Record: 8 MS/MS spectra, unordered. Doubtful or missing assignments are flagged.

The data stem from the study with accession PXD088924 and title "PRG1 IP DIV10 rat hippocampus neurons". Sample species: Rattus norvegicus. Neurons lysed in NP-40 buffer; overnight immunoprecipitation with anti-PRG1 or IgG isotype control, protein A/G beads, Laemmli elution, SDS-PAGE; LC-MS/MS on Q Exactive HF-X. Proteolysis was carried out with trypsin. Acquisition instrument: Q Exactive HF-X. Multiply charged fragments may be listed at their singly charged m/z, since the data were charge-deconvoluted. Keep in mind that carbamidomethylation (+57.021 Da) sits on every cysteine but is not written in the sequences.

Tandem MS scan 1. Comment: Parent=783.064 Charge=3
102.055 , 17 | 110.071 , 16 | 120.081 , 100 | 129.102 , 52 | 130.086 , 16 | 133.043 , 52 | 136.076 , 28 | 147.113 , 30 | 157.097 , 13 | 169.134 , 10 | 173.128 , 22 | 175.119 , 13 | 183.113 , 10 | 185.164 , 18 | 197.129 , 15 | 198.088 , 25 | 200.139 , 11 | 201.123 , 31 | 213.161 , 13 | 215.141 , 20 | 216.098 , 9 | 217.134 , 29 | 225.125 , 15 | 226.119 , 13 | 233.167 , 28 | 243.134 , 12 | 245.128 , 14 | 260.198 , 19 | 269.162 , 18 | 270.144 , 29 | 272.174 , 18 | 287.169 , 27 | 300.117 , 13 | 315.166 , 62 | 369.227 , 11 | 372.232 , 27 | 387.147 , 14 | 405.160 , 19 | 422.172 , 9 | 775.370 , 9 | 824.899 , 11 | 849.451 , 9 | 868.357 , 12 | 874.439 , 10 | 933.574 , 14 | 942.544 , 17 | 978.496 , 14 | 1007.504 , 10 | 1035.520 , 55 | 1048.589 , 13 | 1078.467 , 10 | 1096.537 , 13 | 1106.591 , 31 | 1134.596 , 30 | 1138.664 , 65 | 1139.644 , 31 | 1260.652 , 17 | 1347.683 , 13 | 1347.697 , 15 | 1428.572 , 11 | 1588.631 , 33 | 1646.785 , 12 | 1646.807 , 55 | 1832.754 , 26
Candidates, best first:
1) GTGVVTSVPSDSPDDFAALRDLK 90%
Peak assignments:
| m/z | ion |
|---|---|
| 120.081 | imm(F) |
| 129.102 | y1-H2O |
| 130.086 | y1-NH3 |
| 147.113 | y1 |
| 198.088 | b3-H2O |
| 216.098 | b3 |
| 260.198 | y2 |
| 300.117 | internal PSD |
| 315.166 | b4 |
| 775.370 | y14²⁺ |
| 1048.589 | y9 |
| 1260.652 | y11 |
| 1347.697 | y12 |
| 1646.807 | y15 |

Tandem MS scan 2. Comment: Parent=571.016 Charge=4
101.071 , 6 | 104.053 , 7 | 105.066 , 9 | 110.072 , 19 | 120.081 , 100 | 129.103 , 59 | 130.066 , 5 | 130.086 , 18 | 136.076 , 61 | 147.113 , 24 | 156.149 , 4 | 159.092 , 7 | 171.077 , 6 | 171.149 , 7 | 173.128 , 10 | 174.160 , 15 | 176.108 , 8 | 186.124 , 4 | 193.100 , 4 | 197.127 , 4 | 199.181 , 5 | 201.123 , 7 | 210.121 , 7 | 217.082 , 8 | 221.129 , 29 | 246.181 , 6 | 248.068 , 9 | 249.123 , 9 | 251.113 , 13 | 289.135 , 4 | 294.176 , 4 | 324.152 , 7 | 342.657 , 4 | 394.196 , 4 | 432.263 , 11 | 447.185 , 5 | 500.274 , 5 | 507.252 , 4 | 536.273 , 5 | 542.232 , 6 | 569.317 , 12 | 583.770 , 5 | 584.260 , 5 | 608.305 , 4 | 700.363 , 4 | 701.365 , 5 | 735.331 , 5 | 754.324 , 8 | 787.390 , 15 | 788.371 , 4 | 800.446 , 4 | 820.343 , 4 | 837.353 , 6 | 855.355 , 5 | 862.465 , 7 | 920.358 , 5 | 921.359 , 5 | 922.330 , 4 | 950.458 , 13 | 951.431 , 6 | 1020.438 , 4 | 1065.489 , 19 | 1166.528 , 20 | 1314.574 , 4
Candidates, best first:
1) ISCKASGYTFTDYAM(+15.99)HWVK 99%
Peak assignments:
| m/z | ion |
|---|---|
| 104.053 | imm(M) |
| 110.072 | imm(H) |
| 120.081 | imm(F) |
| 129.103 | y1-H2O |
| 130.086 | y1-NH3 |
| 136.076 | imm(Y) |
| 147.113 | y1 |
| 159.092 | imm(W) |
| 173.128 | a2 |
| 201.123 | b2 |
| 217.082 | internal TD |
| 221.129 | internal TF-CO |
| 246.181 | y2 |
| 248.068 | internal SC |
| 249.123 | internal TF |
| 289.135 | internal CK |
| 394.196 | y6²⁺ |
| 432.263 | y3 |
| 569.317 | y4 |
| 583.770 | y9²⁺ |
| 787.390 | y6 |
| 950.458 | y7 |
| 951.431 | b9-NH3 |
| 1065.489 | y8 |
| 1166.528 | y9 |
| 1314.574 | b12-NH3 |

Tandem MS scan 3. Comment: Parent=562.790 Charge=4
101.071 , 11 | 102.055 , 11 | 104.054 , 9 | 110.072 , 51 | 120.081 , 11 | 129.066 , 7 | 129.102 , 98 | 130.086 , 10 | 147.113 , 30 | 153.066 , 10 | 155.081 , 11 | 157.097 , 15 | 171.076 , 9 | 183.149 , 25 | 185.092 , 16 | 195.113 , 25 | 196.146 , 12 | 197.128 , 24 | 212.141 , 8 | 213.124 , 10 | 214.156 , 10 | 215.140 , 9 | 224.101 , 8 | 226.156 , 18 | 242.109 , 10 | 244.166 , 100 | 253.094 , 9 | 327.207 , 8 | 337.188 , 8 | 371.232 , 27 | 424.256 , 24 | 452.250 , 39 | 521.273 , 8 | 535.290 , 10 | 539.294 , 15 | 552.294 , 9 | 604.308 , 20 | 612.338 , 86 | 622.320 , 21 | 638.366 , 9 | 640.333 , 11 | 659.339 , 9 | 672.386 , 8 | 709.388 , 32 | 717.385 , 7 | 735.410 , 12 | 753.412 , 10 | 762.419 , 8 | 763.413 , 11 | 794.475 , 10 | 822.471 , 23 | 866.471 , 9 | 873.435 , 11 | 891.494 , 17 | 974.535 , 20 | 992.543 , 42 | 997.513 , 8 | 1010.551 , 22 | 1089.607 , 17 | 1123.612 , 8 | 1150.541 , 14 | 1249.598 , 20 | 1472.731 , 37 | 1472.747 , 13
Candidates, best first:
1) QLVARPDVVEMHDVTAQDPK 60%
2) something else 40%
Peak assignments:
| m/z | ion |
|---|---|
| 101.071 | a1 |
| 102.055 | imm(E) |
| 104.054 | imm(M) |
| 110.072 | imm(H) |
| 129.102 | y1-H2O |
| 130.086 | y1-NH3 |
| 147.113 | y1 |
| 214.156 | a2 |
| 226.156 | y2-H2O |
| 244.166 | y2 |
| 659.339 | y6 |
| 762.419 | b7-H2O |
| 763.413 | b7-NH3 |
| 873.435 | y8 |
| 1089.607 | b10-H2O |
| 1472.731 | b13-H2O |

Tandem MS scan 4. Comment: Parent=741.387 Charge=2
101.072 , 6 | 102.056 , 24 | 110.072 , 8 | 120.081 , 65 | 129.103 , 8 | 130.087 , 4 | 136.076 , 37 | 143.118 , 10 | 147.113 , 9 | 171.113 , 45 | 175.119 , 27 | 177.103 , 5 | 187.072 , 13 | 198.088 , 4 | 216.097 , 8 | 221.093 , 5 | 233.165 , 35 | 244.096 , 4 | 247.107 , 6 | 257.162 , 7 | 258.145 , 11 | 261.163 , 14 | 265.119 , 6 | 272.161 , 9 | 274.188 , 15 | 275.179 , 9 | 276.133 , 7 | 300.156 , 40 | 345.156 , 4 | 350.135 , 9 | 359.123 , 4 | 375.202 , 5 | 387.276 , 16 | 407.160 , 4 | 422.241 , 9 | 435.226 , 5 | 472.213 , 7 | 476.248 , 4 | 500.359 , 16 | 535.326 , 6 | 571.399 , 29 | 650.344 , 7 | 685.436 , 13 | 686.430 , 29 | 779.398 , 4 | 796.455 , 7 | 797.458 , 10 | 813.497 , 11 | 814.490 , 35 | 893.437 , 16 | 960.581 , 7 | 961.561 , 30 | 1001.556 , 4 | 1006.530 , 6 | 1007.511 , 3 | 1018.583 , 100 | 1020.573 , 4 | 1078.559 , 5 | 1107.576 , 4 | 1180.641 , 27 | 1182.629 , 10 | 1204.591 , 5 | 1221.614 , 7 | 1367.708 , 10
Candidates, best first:
1) LFNTLNEDLFQK 99%
Peak assignments:
| m/z | ion |
|---|---|
| 101.072 | imm(Q) |
| 102.056 | imm(E) |
| 120.081 | imm(F) |
| 129.103 | y1-H2O |
| 130.087 | y1-NH3 |
| 147.113 | y1 |
| 233.165 | a2 |
| 257.162 | y2-H2O |
| 258.145 | y2-NH3 |
| 261.163 | b2 |
| 359.123 | internal NED |
| 375.202 | b3 |
| 422.241 | y3 |
| 476.248 | b4 |
| 535.326 | y4 |
| 650.344 | y5 |
| 779.398 | y6 |
| 893.437 | y7 |
| 1006.530 | y8 |
| 1107.576 | y9 |
| 1204.591 | y10-NH3 |
| 1221.614 | y10 |

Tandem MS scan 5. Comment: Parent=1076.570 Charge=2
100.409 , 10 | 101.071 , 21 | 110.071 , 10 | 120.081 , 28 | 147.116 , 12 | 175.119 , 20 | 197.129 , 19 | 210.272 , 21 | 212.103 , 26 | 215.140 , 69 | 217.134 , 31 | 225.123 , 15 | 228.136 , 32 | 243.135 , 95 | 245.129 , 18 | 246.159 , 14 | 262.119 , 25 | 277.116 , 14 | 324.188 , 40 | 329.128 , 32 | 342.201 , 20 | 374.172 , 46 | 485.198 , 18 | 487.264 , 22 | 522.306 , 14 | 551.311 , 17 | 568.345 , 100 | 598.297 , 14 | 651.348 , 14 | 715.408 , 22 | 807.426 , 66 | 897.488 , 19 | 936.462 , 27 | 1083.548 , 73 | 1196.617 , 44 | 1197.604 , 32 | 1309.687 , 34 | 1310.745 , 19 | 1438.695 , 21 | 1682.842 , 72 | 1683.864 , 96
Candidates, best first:
1) ELVQPFEILFEGVEYIAR 99%
Peak assignments:
| m/z | ion |
|---|---|
| 101.071 | imm(Q) |
| 120.081 | imm(F) |
| 175.119 | y1 |
| 215.140 | a2 |
| 217.134 | internal PF-CO |
| 225.123 | b2-H2O |
| 228.136 | internal VQ |
| 243.135 | b2 |
| 245.129 | internal PF |
| 246.159 | y2 |
| 277.116 | internal FE |
| 324.188 | b3-H2O |
| 342.201 | b3 |
| 374.172 | internal PFE |
| 522.306 | y4 |
| 651.348 | y5 |
| 807.426 | y7 |
| 936.462 | y8 |
| 1083.548 | y9 |
| 1196.617 | y10 |

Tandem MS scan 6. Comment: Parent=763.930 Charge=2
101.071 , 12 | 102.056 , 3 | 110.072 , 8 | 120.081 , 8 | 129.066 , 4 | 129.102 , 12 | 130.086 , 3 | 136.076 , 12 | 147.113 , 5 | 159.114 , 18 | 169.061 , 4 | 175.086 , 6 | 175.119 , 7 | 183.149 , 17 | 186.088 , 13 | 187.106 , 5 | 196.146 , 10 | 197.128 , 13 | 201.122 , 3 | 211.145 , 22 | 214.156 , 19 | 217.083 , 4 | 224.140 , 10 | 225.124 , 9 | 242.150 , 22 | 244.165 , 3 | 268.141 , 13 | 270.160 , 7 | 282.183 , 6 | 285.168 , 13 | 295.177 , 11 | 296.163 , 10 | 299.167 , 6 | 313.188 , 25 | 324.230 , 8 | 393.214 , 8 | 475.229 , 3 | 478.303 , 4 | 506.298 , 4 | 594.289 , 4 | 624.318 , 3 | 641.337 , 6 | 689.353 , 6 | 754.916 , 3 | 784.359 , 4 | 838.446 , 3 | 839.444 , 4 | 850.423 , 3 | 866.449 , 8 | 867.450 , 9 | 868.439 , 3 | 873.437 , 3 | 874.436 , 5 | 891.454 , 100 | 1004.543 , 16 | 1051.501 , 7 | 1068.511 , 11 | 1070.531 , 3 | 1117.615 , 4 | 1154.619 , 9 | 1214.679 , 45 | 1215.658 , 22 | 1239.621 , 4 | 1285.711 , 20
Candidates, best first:
1) QLAPLLPSLASSSSR 99%
Peak assignments:
| m/z | ion |
|---|---|
| 101.071 | a1 |
| 175.119 | y1 |
| 183.149 | internal PL-CO |
| 201.122 | internal SL |
| 211.145 | internal PL |
| 214.156 | a2 |
| 224.140 | b2-H2O |
| 225.124 | b2-NH3 |
| 242.150 | b2 |
| 282.183 | internal LAP |
| 295.177 | b3-H2O |
| 296.163 | b3-NH3 |
| 313.188 | b3 |
| 324.230 | internal PLL |
| 393.214 | b4-NH3 |
| 506.298 | b5-NH3 |
| 594.289 | y6 |
| 689.353 | y7-H2O |
| 873.437 | y9-H2O |
| 874.436 | y9-NH3 |
| 891.454 | y9 |
| 1004.543 | y10 |
| 1117.615 | y11 |
| 1214.679 | y12 |
| 1285.711 | y13 |

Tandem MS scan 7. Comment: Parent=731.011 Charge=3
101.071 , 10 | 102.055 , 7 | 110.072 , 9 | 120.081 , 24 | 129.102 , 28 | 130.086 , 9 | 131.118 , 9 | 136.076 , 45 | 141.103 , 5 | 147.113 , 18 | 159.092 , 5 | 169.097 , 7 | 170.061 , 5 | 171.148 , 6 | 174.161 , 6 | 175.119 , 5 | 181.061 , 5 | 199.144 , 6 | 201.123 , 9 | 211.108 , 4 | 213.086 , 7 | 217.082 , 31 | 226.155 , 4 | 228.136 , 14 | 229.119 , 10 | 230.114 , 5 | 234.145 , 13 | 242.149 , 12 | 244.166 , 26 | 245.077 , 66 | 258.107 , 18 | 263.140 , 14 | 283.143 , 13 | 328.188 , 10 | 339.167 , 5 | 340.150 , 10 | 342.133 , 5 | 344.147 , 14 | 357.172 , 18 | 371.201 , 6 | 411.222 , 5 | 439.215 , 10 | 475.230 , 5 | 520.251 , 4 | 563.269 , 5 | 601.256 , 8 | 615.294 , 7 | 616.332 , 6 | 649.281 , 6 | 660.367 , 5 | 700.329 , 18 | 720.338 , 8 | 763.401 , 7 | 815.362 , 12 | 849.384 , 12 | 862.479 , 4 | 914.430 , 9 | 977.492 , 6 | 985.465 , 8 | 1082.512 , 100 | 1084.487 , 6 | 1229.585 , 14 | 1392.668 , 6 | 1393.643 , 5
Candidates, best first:
1) DEVQEVVYFPAVDHEAESK 99%
Peak assignments:
| m/z | ion |
|---|---|
| 101.071 | imm(Q) |
| 102.055 | imm(E) |
| 110.072 | imm(H) |
| 120.081 | imm(F) |
| 129.102 | y1-H2O |
| 130.086 | y1-NH3 |
| 136.076 | imm(Y) |
| 141.103 | internal PA-CO |
| 147.113 | y1 |
| 169.097 | internal PA |
| 171.148 | internal VV-CO |
| 199.144 | internal VV |
| 201.123 | internal EV-CO |
| 211.108 | internal EV-H2O |
| 217.082 | a2 |
| 228.136 | internal VQ |
| 229.119 | internal EV |
| 234.145 | y2 |
| 245.077 | b2 |
| 263.140 | internal VY |
| 328.188 | internal EVV |
| 344.147 | b3 |
| 520.251 | internal PAVDH |
| 563.269 | y5 |
| 601.256 | b5 |
| 615.294 | y11²⁺ |
| 700.329 | b6 |
| 815.362 | y7 |
| 914.430 | y8 |
| 985.465 | y9 |
| 1082.512 | y10 |
| 1229.585 | y11 |
| 1392.668 | y12 |

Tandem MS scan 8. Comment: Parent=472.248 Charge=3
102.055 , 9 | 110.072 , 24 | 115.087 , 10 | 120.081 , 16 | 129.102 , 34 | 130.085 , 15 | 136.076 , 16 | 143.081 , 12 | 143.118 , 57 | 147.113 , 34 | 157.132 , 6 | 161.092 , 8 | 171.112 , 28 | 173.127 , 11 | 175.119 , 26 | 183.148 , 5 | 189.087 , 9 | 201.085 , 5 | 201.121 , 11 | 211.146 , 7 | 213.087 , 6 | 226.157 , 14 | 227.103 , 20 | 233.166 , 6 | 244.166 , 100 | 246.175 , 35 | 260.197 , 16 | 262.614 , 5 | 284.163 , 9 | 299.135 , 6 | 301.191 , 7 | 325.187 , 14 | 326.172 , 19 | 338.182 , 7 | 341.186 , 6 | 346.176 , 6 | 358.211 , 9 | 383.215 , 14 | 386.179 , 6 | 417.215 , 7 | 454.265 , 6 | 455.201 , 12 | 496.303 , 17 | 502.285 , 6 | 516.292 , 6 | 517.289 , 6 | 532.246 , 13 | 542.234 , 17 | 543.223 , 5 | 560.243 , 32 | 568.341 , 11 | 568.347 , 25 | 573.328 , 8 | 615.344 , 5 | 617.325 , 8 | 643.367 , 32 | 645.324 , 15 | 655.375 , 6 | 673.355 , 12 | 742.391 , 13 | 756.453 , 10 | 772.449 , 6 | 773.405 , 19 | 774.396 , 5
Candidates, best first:
1) RDNSSLSSPLNPK 99%
Peak assignments:
| m/z | ion |
|---|---|
| 129.102 | y1-H2O |
| 130.085 | y1-NH3 |
| 147.113 | y1 |
| 226.157 | y2-H2O |
| 244.166 | y2 |
| 325.187 | internal PLN |
| 341.186 | y3-NH3 |
| 358.211 | y3 |
| 386.179 | b3 |
| 454.265 | y4-NH3 |
| 455.201 | b4-H2O |
| 532.246 | a5 |
| 542.234 | b5-H2O |
| 543.223 | b5-NH3 |
| 560.243 | b5 |
| 568.347 | y5 |
| 655.375 | y6 |